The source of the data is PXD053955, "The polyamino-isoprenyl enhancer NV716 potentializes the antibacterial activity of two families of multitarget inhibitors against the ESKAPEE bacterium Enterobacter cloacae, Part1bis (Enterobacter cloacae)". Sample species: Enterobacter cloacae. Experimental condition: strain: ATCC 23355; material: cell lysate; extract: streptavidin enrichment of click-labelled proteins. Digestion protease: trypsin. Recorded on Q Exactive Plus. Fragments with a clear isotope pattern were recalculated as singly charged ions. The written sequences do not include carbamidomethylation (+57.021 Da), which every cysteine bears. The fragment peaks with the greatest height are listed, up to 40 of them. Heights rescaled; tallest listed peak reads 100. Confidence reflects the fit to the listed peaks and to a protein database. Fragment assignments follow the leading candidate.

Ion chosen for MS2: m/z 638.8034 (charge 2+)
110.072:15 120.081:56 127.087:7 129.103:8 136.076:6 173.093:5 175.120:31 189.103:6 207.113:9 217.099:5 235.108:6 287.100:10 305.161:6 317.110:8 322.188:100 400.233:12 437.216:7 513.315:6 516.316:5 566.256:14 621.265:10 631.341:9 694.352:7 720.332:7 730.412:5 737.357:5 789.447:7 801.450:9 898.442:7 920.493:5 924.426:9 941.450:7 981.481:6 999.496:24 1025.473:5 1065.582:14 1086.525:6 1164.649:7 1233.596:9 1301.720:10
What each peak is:
immonium F: 120.081
y1: 175.120
a2: 207.113
b2-H2O: 217.099
b2: 235.108
y3: 437.216
y4: 566.256
y5-NH3: 720.332
y5: 737.357
y7-NH3: 924.426
y7: 941.450
y8-NH3: 1025.473
First choice: FSTGFK[Carbamyl]EFDR
How sure: 70%
Next best: [Carbamyl]-FSTGFKEFDR - 10%
Neutral mass: 1275.592 Da